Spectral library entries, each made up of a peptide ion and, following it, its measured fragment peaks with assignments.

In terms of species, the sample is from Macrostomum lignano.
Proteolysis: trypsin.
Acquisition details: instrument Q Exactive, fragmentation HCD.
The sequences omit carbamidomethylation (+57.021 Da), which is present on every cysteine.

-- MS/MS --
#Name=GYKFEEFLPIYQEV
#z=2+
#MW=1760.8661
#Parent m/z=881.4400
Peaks
101.071:8 <imm(Q)>,
110.072:5,
118.087:21 <y1+>,
119.049:3,
120.081:23 <imm(F)>,
129.102:42,
136.076:100 <imm(Y)>,
159.092:3,
181.097:17,
183.113:24,
183.149:42 <int(LP-CO)>,
193.097:5 <a2+>,
197.165:4,
211.145:35 <int(LP)>,
212.103:3,
213.087:4,
229.119:46 <y2-H2O+>,
231.149:5,
233.165:4 <int(FL-CO)>,
240.098:7 <int(QE-H2O)>,
241.082:11 <int(EE-H2O)>,
247.129:5 <y2+>,
249.123:5 <int(FE-CO)>,
249.159:4,
258.109:15 <int(QE)>,
259.093:4 <int(EE)>,
261.160:4 <int(FL)>,
275.103:10,
277.119:10 <int(FE)>,
292.129:51 <int(YQ)>,
304.288:4,
340.149:4,
357.177:28 <y3-H2O+>,
358.160:5 <y3-NH3+>,
374.208:16 <int(PIY)>,
375.187:8 <y3+>,
388.149:6 <int(FEE-H2O)>,
391.233:7,
404.143:6,
406.161:14 <int(FEE)>,
421.172:16 <int(YQE)>,
478.245:4 <b4-H2O+>,
496.256:10 <b4+>,
502.266:18 <int(PIYQ)>,
519.244:3 <int(EEFL)>,
521.224:6 <y4-NH3+>,
538.251:4 <y4+>,
553.229:4 <int(FEEF)>,
564.318:3,
603.312:5,
609.339:4,
625.296:8 <b5+>,
631.309:13 <int(PIYQE)>,
666.309:5,
681.331:4,
748.388:16 <y6+>,
754.339:7 <b6+>,
766.408:3,
794.407:11,
901.413:8 <b7+>,
969.475:4,
986.491:5 <a8+>,
1014.494:18 <b8+>,
1224.621:4 <b10+>
Confidence in the match: 99%

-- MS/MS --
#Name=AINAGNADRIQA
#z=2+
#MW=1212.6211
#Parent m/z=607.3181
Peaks
101.071:5 <imm(Q)>,
110.072:6,
113.071:4,
115.051:3,
120.081:8,
129.066:2 <int(AG)>,
129.102:9,
130.086:2,
131.118:2,
136.076:5,
141.066:8,
141.102:4,
155.082:4,
157.134:100 <a2+>,
158.093:24 <int(NA-CO)>,
169.061:4,
172.073:2 <int(GN)>,
175.119:4,
183.112:2,
183.149:3,
185.129:26 <b2+>,
185.165:2,
186.087:18 <int(NA)>,
197.128:3,
200.103:12 <y2-H2O+>,
201.087:13 <y2-NH3+>,
210.756:6,
210.769:16,
211.144:2,
218.114:4 <y2+>,
226.082:2,
228.135:7 <int(IN)>,
242.150:3 <int(IQ)>,
243.109:7 <int(NAG)>,
256.129:3,
299.172:28 <b3+>,
304.286:2,
314.146:3 <int(AGNA)>,
318.149:2,
326.146:2,
327.166:5,
331.161:2,
338.182:2,
342.213:3 <a4+>,
370.208:3 <b4+>,
487.299:15 <y4+>,
585.302:2 <y5-NH3+>,
602.326:10 <y5+>,
673.363:14 <y6+>,
698.358:2,
699.314:2,
755.378:3,
787.406:10 <y7+>,
795.375:2,
827.401:4 <y8-NH3+>,
844.428:40 <y8+>,
883.435:3 <b9+>,
915.466:17 <y9+>,
925.446:3,
940.456:2,
968.523:3,
1012.482:5 <y10-NH3+>,
1029.508:23 <y10+>,
1153.556:2
Confidence in the match: 99%

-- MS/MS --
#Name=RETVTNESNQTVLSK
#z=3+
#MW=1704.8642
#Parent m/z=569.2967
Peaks
101.071:19 <imm(Q)>,
102.056:51 <imm(E)>,
110.072:43,
129.066:9,
129.102:85 <y1-H2O+>,
130.086:26 <y1-NH3+>,
132.077:8,
136.076:11,
147.113:39 <y1+>,
156.076:10,
171.077:11,
171.113:9,
173.129:14 <int(TV-CO)>,
175.119:19,
183.077:11,
198.088:15 <int(TN-H2O)>,
199.071:12,
199.107:12,
200.103:12,
201.123:17 <int(TV)>,
202.082:11 <int(SN)>,
212.103:14,
216.097:25 <int(TN)>,
216.134:21 <y2-H2O+>,
226.082:22 <int(NE-H2O)>,
229.639:9,
234.132:9,
234.145:100 <y2+>,
243.109:10 <int(NQ)>,
244.092:20 <int(NE)>,
285.155:16 <b5-H2O++>,
286.151:10 <b2+>,
304.260:15,
313.114:8,
326.146:13,
347.229:63 <y3+>,
387.198:43 <b3+>,
396.151:10,
414.245:12,
415.703:12 <b7++>,
418.694:8,
425.213:11,
441.701:10,
442.240:15,
446.297:25 <y4+>,
458.273:39 <a4+>,
486.268:77 <b4+>,
495.218:9,
517.245:8,
543.288:17,
547.346:30 <y5+>,
587.316:45 <b5+>,
658.377:10 <y6-NH3+>,
673.361:14 <a6+>,
675.402:14 <y6+>,
701.359:65 <b6+>,
753.055:14,
789.444:19 <y7+>,
802.402:19 <a7+>,
813.364:8 <b7-NH3+>,
830.398:29 <b7+>,
876.474:22 <y8+>,
901.399:9,
937.415:10
Confidence in the match: 99%

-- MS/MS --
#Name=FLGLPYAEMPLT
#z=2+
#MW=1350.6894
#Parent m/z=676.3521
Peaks
102.056:19 <y1-H2O+>,
104.053:33 <imm(M)>,
110.072:11,
115.087:4,
120.061:3,
120.066:44 <y1+>,
120.081:82 <imm(F)>,
129.103:12,
136.076:15 <imm(Y)>,
143.118:8 <int(LG-CO)>,
159.092:9,
171.113:4 <int(LG)>,
175.119:5,
183.150:100 <int(LP-CO)>,
196.144:3,
197.129:5,
201.087:6 <int(AE)>,
201.106:4,
201.124:3,
207.114:3 <int(YA-CO)>,
211.145:64 <int(LP)>,
215.139:14 <y2-H2O+>,
233.093:3,
233.129:30 <int(PY-CO)>,
233.150:14 <y2+>,
233.165:73 <a2+>,
235.107:6 <int(YA)>,
261.090:4 <int(EM)>,
261.124:31 <int(PY)>,
261.160:50 <b2+>,
278.150:5,
284.196:5 <int(LGL)>,
301.227:5,
304.291:5,
312.192:33 <y3-H2O+>,
318.181:87 <b3+>,
329.221:3,
330.202:43 <y3+>,
332.127:6 <int(AEM)>,
332.161:37 <int(PYA)>,
342.184:11 <int(MPL)>,
364.149:6 <int(YAE)>,
399.043:10,
403.271:17 <a4+>,
415.197:7,
415.232:4,
431.263:4 <b4+>,
433.208:11,
461.204:54 <int(PYAE)>,
461.242:7 <y4+>,
478.230:4,
516.247:15,
528.317:4 <b5+>,
592.243:18 <int(PYAEM)>,
631.305:3,
689.296:3 <int(PYAEMP)>,
748.958:3,
749.036:4,
762.422:3 <b7+>,
778.374:5,
863.463:4 <a8+>,
891.467:8 <b8+>,
909.414:4,
1022.499:4 <b9+>
Confidence in the match: 99%

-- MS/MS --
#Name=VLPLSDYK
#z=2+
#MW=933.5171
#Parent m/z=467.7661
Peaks
101.071:5,
110.072:10,
115.087:10,
116.071:3,
120.076:5,
120.081:100,
129.097:3,
129.103:47 <y1-H2O+>,
130.086:15 <y1-NH3+>,
136.076:23 <imm(Y)>,
143.118:9,
147.113:19 <y1+>,
157.133:4,
159.092:5,
169.097:3,
171.113:3,
173.128:6,
175.119:13,
183.149:30,
185.156:3,
185.165:42 <a2+>,
187.144:5,
198.124:3,
199.181:3,
201.123:3,
207.113:5,
211.034:6,
211.044:42,
211.144:12,
213.160:7 <b2+>,
218.150:5,
219.149:3,
226.119:29,
228.134:3,
231.115:3,
233.153:4,
233.165:42,
235.108:3,
247.144:3,
292.166:5 <y2-H2O+>,
298.176:5 <int(PLS)>,
310.176:34 <y2+>,
316.150:4 <int(LSD)>,
317.218:4,
337.188:9,
357.159:17,
361.689:6 <y6++>,
395.190:4,
413.203:18 <int(PLSD)>,
425.204:4 <y3+>,
428.233:3,
448.257:6,
456.225:5,
501.316:3,
512.237:12 <y4+>,
527.263:3,
548.272:4,
559.299:3,
625.319:9 <y5+>,
648.379:3,
662.884:3,
664.343:3,
673.370:11,
722.373:15 <y6+>
Confidence in the match: 99%